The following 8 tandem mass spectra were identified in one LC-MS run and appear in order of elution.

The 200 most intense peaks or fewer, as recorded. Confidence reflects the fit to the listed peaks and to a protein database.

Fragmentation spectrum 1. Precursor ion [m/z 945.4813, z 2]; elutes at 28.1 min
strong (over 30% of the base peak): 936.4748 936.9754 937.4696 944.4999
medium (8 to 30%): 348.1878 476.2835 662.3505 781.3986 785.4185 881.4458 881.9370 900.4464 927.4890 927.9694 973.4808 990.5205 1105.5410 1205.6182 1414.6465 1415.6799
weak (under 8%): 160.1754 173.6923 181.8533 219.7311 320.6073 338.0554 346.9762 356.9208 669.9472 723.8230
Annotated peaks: 348.1878 y3; 476.2835 y4; 662.3505 y6; 990.5205 y9; 1105.5410 y10; 781.3986 y14^2; 785.4185 b7; 900.4464 b8; 973.4808 y9-NH3; 936.4748 precursor-H2O^2; 936.9754 precursor-H2O^2 M+1; 937.4696 precursor-H2O^2 M+2
Possible peptides:
  EAQQTKVDQTVADKNSK (90%)
Elemental formula: C77H132N24O31
Source protein: Conserved carboxylase domain protein (CLOSTASPAR_05435, C0D837)
Species: [Clostridium] asparagiforme
Measured neutral mass: 1888.948 Da

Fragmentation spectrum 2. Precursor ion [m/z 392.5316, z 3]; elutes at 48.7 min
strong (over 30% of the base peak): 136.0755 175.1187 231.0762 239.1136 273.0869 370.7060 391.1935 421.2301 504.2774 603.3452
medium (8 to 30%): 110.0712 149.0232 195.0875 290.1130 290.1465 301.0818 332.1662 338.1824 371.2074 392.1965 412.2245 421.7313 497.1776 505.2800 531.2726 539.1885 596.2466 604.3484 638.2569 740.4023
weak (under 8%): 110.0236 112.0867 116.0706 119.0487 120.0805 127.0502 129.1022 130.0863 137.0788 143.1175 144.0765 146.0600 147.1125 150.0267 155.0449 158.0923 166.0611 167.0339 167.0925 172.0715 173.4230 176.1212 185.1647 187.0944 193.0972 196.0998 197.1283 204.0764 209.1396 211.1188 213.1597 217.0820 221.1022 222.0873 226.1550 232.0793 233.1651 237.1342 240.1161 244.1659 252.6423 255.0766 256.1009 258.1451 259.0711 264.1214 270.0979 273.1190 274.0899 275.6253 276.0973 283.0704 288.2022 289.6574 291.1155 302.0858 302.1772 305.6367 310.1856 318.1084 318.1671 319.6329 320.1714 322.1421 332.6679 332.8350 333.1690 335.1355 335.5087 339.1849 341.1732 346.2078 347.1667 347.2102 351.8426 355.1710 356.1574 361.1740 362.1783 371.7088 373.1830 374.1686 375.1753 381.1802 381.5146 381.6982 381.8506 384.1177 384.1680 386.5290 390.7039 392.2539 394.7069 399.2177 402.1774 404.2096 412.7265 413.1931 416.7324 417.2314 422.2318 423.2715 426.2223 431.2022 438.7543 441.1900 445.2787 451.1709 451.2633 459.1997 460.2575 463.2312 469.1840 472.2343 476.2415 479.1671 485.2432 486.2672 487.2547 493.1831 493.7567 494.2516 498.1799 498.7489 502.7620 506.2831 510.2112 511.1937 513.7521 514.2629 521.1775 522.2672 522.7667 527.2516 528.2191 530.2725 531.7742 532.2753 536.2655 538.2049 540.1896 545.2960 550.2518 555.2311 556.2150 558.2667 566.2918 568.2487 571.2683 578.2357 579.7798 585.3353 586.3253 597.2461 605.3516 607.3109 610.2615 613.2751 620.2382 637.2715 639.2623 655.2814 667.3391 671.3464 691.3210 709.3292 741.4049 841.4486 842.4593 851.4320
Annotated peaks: 175.1187 y1; 290.1465 y2; 196.0998 y3^2; 504.2774 y4; 252.6423 y4^2; 603.3452 y5; 302.1772 y5^2; 740.4023 y6; 370.7060 y6^2; 841.4486 y7; 421.2301 y7^2; 502.7620 y8^2; 335.5087 y8^3; 531.2726 y9^2; 172.0715 b2; 335.1355 b3; 158.0923 y1-NH3; 273.1190 y2-NH3; 373.1830 y3-H2O; 374.1686 y3-NH3; 187.0944 y3-H2O^2; 486.2672 y4-H2O; 487.2547 y4-NH3; 585.3353 y5-H2O; 586.3253 y5-NH3; 412.2245 y7-H2O^2; 493.7567 y8-H2O^2; 494.2516 y8-NH3^2; 522.2672 y9-H2O^2; 155.0449 b2-NH3; 318.1084 b3-NH3; 555.2311 b5-H2O; 556.2150 b5-NH3; 655.2814 b6-NH3; 144.0765 a2; 386.5290 precursor-H2O^3; 185.1647 internal VI-CO; 209.1396 internal HV-CO; 211.1188 internal TH-CO; 213.1597 internal VI; 217.0820 internal TD; 221.1022 internal TH-H2O; 237.1342 internal HV; 239.1136 internal TH; 320.1714 internal THV-H2O; 322.1421 internal GYT; 338.1824 internal THV; 384.1680 internal YTH-H2O; 402.1774 internal YTH; 451.2633 internal THVI; 459.1997 internal GYTH; 110.0712 immonium H; 112.0867 immonium R-NH3; 136.0755 immonium Y; 137.0788 immonium Y M+1; 176.1212 y1 M+1; 240.1161 internal TH M+1; 339.1849 internal THV M+1; 371.2074 y6^2 M+1; 371.7088 y6^2 M+2; 375.1753 y3-NH3 M+1; 412.7265 y7-H2O^2 M+1; 421.7313 y7^2 M+1; 422.2318 y7^2 M+2; 505.2800 y4 M+1; 506.2831 y4 M+2; 522.7667 y9-H2O^2 M+1; 531.7742 y9^2 M+1; 532.2753 y9^2 M+2; 604.3484 y5 M+1; 605.3516 y5 M+2; 741.4049 y6 M+1; 842.4593 y7 M+1
Possible peptides:
  NGYTHVITDR (99%)
Elemental formula: C50H78N16O17
Measured neutral mass: 1174.573 Da

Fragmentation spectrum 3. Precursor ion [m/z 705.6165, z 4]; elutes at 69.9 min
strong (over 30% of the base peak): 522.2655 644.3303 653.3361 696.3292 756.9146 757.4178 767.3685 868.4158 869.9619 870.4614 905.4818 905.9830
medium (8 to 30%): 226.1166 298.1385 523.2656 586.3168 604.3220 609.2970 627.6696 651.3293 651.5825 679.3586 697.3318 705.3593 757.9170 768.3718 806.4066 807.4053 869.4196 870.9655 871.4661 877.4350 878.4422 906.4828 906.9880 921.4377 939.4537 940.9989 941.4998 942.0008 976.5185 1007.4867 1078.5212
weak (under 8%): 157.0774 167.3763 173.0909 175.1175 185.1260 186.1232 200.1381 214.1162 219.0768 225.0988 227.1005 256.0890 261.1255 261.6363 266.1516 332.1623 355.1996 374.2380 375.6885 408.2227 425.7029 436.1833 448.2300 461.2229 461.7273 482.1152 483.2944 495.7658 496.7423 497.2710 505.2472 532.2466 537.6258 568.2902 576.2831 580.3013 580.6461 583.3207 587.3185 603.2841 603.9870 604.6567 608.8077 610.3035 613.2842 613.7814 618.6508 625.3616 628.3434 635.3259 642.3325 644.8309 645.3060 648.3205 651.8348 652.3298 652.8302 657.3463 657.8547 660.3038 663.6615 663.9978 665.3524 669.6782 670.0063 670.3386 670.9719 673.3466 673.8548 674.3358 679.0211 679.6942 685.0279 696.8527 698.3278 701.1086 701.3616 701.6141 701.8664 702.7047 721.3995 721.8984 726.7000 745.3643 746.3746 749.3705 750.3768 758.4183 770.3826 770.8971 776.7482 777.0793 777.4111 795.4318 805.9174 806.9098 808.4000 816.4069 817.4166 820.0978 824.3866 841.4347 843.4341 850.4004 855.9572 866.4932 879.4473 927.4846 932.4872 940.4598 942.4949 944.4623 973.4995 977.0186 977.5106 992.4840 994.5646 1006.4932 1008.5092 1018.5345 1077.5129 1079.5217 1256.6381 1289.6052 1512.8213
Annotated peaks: 175.1175 y1; 522.2655 y4; 261.6363 y4^2; 609.2970 y5; 696.3292 y6; 767.3685 y7; 868.4158 y8; 939.4537 y9; 200.1381 b2; 483.2944 b5; 625.3616 b7; 866.4932 b10; 994.5646 b11; 721.3995 b16^2; 1512.8213 b17; 756.9146 b17^2; 869.9619 b19^2; 580.3013 b19^3; 905.4818 b20^2; 603.9870 b20^3; 940.9989 b21^2; 627.6696 b21^3; 976.5185 b22^2; 685.0279 b23^3; 505.2472 y4-NH3; 850.4004 y8-H2O; 425.7029 y8-H2O^2; 921.4377 y9-H2O; 461.2229 y9-H2O^2; 992.4840 y10-H2O; 496.7423 y10-H2O^2; 1289.6052 y13-H2O; 645.3060 y13-H2O^2; 932.4872 b21-NH3^2; 1018.5345 b23-NH3^2; 701.1086 precursor-H2O^4; 701.3616 precursor-NH3^4; 173.0909 internal AT; 214.1162 internal AAA; 227.1005 internal PE; 298.1385 internal APE; 448.2300 internal PHAAA; 497.2710 internal PSVAAA; 461.7273 y9-H2O^2 M+1; 523.2656 y4 M+1; 604.3220 b20^3 M+1; 604.6567 b20^3 M+2; 610.3035 y5 M+1; 697.3318 y6 M+1; 701.6141 precursor-NH3^4 M+1; 701.8664 precursor-NH3^4 M+2; 721.8984 b16^2 M+1; 757.4178 b17^2 M+1; 757.9170 b17^2 M+2; 758.4183 b17^2 M+3; 768.3718 y7 M+1; 869.4196 y8 M+1; 870.4614 b19^2 M+1; 870.9655 b19^2 M+2; 871.4661 b19^2 M+3; 905.9830 b20^2 M+1; 906.4828 b20^2 M+2; 906.9880 b20^2 M+3; 940.4598 y9 M+1; 941.4998 b21^2 M+1; 942.0008 b21^2 M+2; 942.4949 b21^2 M+3; 977.0186 b22^2 M+1
Possible peptides:
  AKPSVAAAAVQAPHAAAPEAAATASSPYSR (99%)
Elemental formula: C122H195N37O40
Source protein: Cell division protein FtsZ (ftsZ, A0A3E2VF26)
Species: Enterocloster citroniae
Measured neutral mass: 2818.437 Da

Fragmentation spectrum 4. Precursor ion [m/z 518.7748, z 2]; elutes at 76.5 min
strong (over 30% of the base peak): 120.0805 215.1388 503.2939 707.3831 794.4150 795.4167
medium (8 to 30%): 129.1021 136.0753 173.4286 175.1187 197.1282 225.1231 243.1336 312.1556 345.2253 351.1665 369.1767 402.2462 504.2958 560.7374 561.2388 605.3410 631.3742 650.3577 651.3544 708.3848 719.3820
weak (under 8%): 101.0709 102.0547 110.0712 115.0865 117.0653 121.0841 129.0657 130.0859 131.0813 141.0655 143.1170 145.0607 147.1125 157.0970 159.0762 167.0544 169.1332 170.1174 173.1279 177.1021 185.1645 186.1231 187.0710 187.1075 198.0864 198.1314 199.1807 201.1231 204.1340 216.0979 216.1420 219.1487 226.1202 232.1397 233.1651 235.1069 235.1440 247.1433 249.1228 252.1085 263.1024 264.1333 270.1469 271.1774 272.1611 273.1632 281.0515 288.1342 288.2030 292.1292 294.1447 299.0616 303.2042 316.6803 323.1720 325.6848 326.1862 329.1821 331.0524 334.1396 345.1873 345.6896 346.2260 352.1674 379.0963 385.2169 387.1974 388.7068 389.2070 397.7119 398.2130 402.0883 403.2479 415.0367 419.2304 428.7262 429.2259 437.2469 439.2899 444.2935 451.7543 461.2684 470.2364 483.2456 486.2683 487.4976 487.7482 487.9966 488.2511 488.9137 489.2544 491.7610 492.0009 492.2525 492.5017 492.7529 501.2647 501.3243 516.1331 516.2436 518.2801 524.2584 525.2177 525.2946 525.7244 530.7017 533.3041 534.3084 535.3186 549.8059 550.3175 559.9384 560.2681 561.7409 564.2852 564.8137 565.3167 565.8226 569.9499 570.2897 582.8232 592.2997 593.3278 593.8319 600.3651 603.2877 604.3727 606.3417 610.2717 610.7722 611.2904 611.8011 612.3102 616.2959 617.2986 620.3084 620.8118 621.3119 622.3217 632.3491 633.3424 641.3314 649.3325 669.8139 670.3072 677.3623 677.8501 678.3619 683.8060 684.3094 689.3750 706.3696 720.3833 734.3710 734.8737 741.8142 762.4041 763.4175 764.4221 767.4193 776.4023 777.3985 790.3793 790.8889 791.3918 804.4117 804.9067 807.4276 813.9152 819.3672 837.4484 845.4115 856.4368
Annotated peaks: 175.1187 y1; 288.2030 y2; 402.2462 y3; 503.2939 y4; 650.3577 y5; 325.6848 y5^2; 707.3831 y6; 794.4150 y7; 397.7119 y7^2; 243.1336 b2; 271.1774 y2-NH3; 385.2169 y3-NH3; 486.2683 y4-NH3; 632.3491 y5-H2O; 316.6803 y5-H2O^2; 689.3750 y6-H2O; 345.1873 y6-H2O^2; 776.4023 y7-H2O; 388.7068 y7-H2O^2; 225.1231 b2-H2O; 312.1556 b3-H2O; 369.1767 b4-H2O; 516.2436 b5-H2O; 845.4115 b8-NH3; 102.0547 a1; 215.1388 a2; 117.0653 internal SG-CO; 145.0607 internal SG; 173.1279 internal IS-CO; 198.0864 internal TN-H2O; 201.1231 internal IS; 216.0979 internal TN; 249.1228 internal FT; 292.1292 internal SGF; 329.1821 internal TNI; 120.0805 immonium F; 121.0841 immonium F M+1; 216.1420 a2 M+1; 326.1862 y5^2 M+1; 345.6896 y6-H2O^2 M+1; 389.2070 y7-H2O^2 M+1; 398.2130 y7^2 M+1; 403.2479 y3 M+1; 504.2958 y4 M+1; 708.3848 y6 M+1; 777.3985 y7-H2O M+1; 795.4167 y7 M+1
Possible peptides:
  EISGFTNIR (99%)
Elemental formula: C45H73N13O15
Source protein: Glutamate synthase-related protein (WMQ36_09415, A0ABV1D7V6)
Species: Enterocloster hominis
Measured neutral mass: 1035.535 Da

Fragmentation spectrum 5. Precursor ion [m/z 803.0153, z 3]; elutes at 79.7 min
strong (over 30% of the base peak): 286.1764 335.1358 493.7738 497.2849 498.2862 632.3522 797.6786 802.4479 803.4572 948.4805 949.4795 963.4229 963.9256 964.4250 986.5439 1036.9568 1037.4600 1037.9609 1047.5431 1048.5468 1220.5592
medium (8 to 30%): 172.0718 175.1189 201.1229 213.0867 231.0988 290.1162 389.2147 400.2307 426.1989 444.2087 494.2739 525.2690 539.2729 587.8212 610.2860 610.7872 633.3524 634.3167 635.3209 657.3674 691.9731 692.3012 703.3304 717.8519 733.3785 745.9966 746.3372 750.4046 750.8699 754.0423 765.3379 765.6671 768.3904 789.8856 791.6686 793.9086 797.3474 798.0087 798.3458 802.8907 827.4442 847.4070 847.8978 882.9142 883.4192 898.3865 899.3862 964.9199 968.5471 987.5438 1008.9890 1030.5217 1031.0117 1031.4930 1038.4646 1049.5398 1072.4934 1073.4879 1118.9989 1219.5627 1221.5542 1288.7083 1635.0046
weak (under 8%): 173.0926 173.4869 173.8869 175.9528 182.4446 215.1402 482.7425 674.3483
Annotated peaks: 175.1189 y1; 632.3522 y5; 986.5439 y8; 493.7738 y8^2; 587.8212 y10^2; 789.8856 y13^2; 882.9142 y15^2; 963.4229 y16^2; 1036.9568 y17^2; 745.9966 y18^3; 172.0718 b2; 335.1358 b3; 797.3474 precursor-NH3^3; 494.2739 y8^2 M+1; 633.3524 y5 M+1; 746.3372 y18^3 M+1; 797.6786 precursor-NH3^3 M+1; 798.0087 precursor-NH3^3 M+2; 798.3458 precursor-NH3^3 M+3; 883.4192 y15^2 M+1; 963.9256 y16^2 M+1; 964.4250 y16^2 M+2; 964.9199 y16^2 M+3; 987.5438 y8 M+1; 1037.4600 y17^2 M+1; 1037.9609 y17^2 M+2; 1038.4646 y17^2 M+3
Possible peptides:
  NGYFC[+58.0055]ADC[+58.0055]KDSTPEKPVFNR (90%)
Source protein: tRNA synthetases class I (E and Q) anti-codon binding domain-containing protein (CLOSTASPAR_01749, C0CXM4)
Species: [Clostridium] asparagiforme
Measured neutral mass: 2406.024 Da
Another precursor seems to contribute: LSADGIVSQVGSTNQK/2 at m/z 802.42, with 201.1229 b2; 389.2147 y3; 444.2087 b5; 634.3167 y6; 948.4805 y9; 1047.5431 y10

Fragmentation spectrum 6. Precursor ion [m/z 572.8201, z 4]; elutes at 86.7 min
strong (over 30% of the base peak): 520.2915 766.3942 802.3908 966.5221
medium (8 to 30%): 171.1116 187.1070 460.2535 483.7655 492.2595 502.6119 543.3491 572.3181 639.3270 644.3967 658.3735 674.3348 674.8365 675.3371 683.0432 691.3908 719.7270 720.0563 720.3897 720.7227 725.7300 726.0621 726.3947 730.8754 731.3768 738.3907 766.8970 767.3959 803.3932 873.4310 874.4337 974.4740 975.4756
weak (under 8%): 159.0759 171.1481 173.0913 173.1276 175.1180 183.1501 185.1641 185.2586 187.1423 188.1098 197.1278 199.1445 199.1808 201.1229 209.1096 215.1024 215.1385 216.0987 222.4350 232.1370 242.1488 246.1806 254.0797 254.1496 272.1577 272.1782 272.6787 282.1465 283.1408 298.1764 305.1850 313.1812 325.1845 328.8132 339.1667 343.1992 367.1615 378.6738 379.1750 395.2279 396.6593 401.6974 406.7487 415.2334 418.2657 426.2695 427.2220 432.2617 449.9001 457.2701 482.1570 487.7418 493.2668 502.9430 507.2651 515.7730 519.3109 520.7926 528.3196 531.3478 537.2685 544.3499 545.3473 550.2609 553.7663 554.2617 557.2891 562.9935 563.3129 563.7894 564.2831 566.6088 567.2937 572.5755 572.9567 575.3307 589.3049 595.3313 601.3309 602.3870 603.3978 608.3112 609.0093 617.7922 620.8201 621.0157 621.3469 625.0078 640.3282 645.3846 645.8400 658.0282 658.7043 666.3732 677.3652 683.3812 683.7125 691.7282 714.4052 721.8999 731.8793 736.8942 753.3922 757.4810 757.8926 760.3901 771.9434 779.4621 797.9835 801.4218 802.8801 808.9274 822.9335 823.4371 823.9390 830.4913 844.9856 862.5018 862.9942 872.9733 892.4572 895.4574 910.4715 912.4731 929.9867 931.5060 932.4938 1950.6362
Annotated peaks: 246.1806 y2; 173.1276 y3^2; 543.3491 y5; 272.1782 y5^2; 644.3967 y6; 757.4810 y7; 797.9835 y15^2; 862.5018 y16^2; 575.3307 y16^3; 621.0157 y17^3; 683.0432 y19^3; 725.7300 y20^3; 242.1488 b2; 283.1408 b5^2; 674.3348 b12^2; 730.8754 b13^2; 766.3942 b14^2; 822.9335 b15^2; 215.1385 y4-NH3^2; 339.1667 b3-H2O; 557.2891 b10-H2O^2; 608.3112 b11-NH3^2; 298.1764 internal PTV; 544.3499 y5 M+1; 621.3469 y17^3 M+1; 674.8365 b12^2 M+1; 675.3371 b12^2 M+2; 683.3812 y19^3 M+1; 683.7125 y19^3 M+2; 726.0621 y20^3 M+1; 726.3947 y20^3 M+2; 731.3768 b13^2 M+1; 731.8793 b13^2 M+2; 766.8970 b14^2 M+1; 767.3959 b14^2 M+2; 823.4371 b15^2 M+1; 823.9390 b15^2 M+2
Possible peptides:
  IQDAHEAIRPTDIALTPTVVK (99%)
Elemental formula: C101H170N28O32
Source protein: DNA topoisomerase 1 (topA, C0D9F9)
Species: [Clostridium] asparagiforme
Measured neutral mass: 2287.251 Da

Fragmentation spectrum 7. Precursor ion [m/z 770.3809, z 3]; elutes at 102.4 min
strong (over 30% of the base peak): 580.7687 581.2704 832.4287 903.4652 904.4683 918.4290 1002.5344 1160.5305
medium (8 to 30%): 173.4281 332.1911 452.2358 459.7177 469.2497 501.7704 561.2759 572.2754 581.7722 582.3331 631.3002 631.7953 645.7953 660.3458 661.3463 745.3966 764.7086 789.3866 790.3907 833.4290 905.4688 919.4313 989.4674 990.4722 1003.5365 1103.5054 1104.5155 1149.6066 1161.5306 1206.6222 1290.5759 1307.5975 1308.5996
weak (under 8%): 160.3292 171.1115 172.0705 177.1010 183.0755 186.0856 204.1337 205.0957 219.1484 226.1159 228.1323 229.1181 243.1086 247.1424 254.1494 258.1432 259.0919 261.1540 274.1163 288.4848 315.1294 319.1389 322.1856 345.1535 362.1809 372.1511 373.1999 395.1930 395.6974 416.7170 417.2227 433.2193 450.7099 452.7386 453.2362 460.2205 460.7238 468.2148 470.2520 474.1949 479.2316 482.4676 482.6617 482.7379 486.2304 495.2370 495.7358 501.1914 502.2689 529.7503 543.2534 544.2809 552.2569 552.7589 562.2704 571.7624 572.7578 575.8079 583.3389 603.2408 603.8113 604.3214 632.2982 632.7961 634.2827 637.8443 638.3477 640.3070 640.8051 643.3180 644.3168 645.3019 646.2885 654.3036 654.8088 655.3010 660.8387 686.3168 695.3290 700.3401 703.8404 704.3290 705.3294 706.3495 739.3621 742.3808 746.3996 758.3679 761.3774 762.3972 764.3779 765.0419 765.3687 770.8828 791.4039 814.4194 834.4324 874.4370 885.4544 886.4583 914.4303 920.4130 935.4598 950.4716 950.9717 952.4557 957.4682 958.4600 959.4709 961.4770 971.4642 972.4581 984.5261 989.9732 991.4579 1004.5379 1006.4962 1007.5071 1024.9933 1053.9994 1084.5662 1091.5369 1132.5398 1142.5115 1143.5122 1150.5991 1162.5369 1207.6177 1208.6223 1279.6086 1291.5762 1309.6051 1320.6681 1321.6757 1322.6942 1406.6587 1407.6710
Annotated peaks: 204.1337 y2; 261.1540 y3; 332.1911 y4; 469.2497 y5; 582.3331 y6; 745.3966 y7; 373.1999 y7^2; 832.4287 y8; 416.7170 y8^2; 903.4652 y9; 452.2358 y9^2; 1002.5344 y10; 501.7704 y10^2; 1149.6066 y11; 1206.6222 y12; 603.8113 y12^2; 1320.6681 y13; 660.8387 y13^2; 433.2193 b3; 561.2759 b4; 660.3458 b5; 789.3866 b6; 395.1930 b6^2; 918.4290 b7; 459.7177 b7^2; 989.4674 b8; 495.2370 b8^2; 1103.5054 b9; 552.2569 b9^2; 1160.5305 b10; 580.7687 b10^2; 1307.5975 b11; 654.3036 b11^2; 1406.6587 b12; 703.8404 b12^2; 739.3621 b13^2; 1024.9933 b18^2; 814.4194 y8-H2O; 885.4544 y9-H2O; 984.5261 y10-H2O; 643.3180 b5-NH3; 450.7099 b7-H2O^2; 971.4642 b8-H2O; 486.2304 b8-H2O^2; 543.2534 b9-H2O^2; 1142.5115 b10-H2O; 571.7624 b10-H2O^2; 1290.5759 b11-NH3; 645.3019 b11-H2O^2; 645.7953 b11-NH3^2; 695.3290 b12-NH3^2; 961.4770 a8; 1132.5398 a10; 1279.6086 a11; 764.3779 precursor-H2O^3; 764.7086 precursor-NH3^3; 171.1115 internal VA; 172.0705 internal NG; 177.1010 internal GF-CO; 186.0856 internal AN; 205.0957 internal GF; 219.1484 internal FV-CO; 228.1323 internal QV; 229.1181 internal VE; 243.1086 internal ANG; 247.1424 internal FV; 258.1432 internal VAS; 259.0919 internal EE; 315.1294 internal EAN; 319.1389 internal NGF; 322.1856 internal IHA; 372.1511 internal EANG; 395.6974 b6^2 M+1; 417.2227 y8^2 M+1; 452.7386 y9^2 M+1; 453.2362 y9^2 M+2; 460.2205 b7^2 M+1; 460.7238 b7^2 M+2; 470.2520 y5 M+1; 495.7358 b8^2 M+1; 502.2689 y10^2 M+1; 552.7589 b9^2 M+1; 581.2704 b10^2 M+1; 581.7722 b10^2 M+2; 583.3389 y6 M+1; 644.3168 b5-NH3 M+1; 654.8088 b11^2 M+1; 661.3463 b5 M+1; 746.3996 y7 M+1; 765.0419 precursor-NH3^3 M+1; 790.3907 b6 M+1; 833.4290 y8 M+1; 834.4324 y8 M+2; 886.4583 y9-H2O M+1; 904.4683 y9 M+1; 905.4688 y9 M+2; 919.4313 b7 M+1; 990.4722 b8 M+1; 1003.5365 y10 M+1; 1004.5379 y10 M+2; 1104.5155 b9 M+1; 1143.5122 b10-H2O M+1; 1161.5306 b10 M+1; 1162.5369 b10 M+2; 1207.6177 y12 M+1; 1208.6223 y12 M+2; 1291.5762 b11-NH3 M+1; 1308.5996 b11 M+1; 1309.6051 b11 M+2; 1321.6757 y13 M+1; 1407.6710 b12 M+1
Possible peptides:
  RFEQVEEANGFVASYIHAGGK (99%)
Elemental formula: C103H153N29O32
Measured neutral mass: 2308.121 Da

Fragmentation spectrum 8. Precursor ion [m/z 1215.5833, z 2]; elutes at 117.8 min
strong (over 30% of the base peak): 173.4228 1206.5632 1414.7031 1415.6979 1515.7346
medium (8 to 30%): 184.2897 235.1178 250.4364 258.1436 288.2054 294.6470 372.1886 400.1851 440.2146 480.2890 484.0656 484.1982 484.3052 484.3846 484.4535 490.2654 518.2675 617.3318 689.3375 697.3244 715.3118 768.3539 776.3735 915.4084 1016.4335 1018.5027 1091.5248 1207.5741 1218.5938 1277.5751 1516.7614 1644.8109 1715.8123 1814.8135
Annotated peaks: 689.3375 y7; 776.3735 y8; 1018.5027 y10; 1218.5938 y12; 1414.7031 y14; 1515.7346 y15; 1644.8109 y16; 1715.8123 y17; 715.3118 b7; 915.4084 b9; 1016.4335 b10; 258.1436 y2-H2O; 440.2146 b5-H2O; 697.3244 b7-H2O; 768.3539 b8-H2O; 1206.5632 precursor-H2O^2; 1415.6979 y14 M+1
Possible peptides:
  TVDAAQEAETPVEALESGAADVEK (90%)
Elemental formula: C101H164N26O43
Source protein: Zinc-ribbon domain-containing protein (CLOSTASPAR_03546, C0D2Q7)
Species: [Clostridium] asparagiforme
Measured neutral mass: 2429.152 Da

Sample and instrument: Sample details: material: cell lysate; treatment: vehicle (DMSO); time: 4 h. Enzymatic digestion was performed using trypsin. MS instrument: Orbitrap Fusion.